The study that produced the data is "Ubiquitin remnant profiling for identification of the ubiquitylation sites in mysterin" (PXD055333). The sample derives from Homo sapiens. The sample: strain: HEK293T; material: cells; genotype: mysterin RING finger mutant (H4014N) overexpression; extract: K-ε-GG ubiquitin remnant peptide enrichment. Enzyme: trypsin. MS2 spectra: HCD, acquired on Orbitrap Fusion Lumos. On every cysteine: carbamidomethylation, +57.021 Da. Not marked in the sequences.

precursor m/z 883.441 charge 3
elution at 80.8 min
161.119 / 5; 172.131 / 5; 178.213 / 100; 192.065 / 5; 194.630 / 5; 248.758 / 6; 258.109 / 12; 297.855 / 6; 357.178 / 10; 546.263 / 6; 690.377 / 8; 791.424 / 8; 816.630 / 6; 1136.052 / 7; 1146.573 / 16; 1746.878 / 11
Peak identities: 690.377 [y6]; 791.424 [y7 +T]; 1746.878 [y15]; 1146.573 [y20²⁺]; 258.109 [b2 +QE]; 357.178 [b3 +V]
Likeliest peptide: QEVPAFTEPDTTAEVK[+114.0429]TPFDLAK
Posterior probability: 0.60